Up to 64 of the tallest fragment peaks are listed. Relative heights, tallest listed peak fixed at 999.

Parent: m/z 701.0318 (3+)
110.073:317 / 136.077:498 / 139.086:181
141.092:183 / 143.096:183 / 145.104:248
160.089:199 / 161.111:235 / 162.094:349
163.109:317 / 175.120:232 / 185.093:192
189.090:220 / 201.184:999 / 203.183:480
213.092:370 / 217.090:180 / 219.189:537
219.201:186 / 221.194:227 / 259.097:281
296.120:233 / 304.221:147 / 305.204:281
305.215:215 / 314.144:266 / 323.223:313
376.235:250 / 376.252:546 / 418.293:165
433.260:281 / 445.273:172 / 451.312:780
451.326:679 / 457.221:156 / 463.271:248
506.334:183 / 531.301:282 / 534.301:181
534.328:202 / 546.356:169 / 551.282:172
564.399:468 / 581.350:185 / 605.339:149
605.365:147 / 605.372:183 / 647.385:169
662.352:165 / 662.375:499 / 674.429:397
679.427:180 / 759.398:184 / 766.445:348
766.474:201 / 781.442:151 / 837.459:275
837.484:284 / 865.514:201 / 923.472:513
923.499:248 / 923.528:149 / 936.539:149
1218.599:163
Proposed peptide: [+304.2054]-ASAAGFNPDTVSDLK[+304.2054], probability 0.99
PTMs: an iTRAQ 8-plex tag on the N-terminus and an iTRAQ 8-plex tag on K15 | Share of listed intensity explained: 26% | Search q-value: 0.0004
Explained peaks: 305.22 intact tag, 376.25 b1, 433.26 y5^2, 445.27 b2-H2O, 451.31 y1, 463.27 b2, 506.33 a3, 534.33 b3, 564.40 y2, 605.37 b4, 662.38 b5, 679.43 y3, 766.47 y4, 865.51 y5, 923.50 b7, 1218.60 b10-H2O

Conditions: Sample organism: Arachis hypogaea. Experimental condition: run type: fraction series; material: shell; extract: high-pH reversed-phase peptide fraction; itraq channels: mixed treatment conditions. Protease: trypsin. Acquisition instrument: TripleTOF 5600.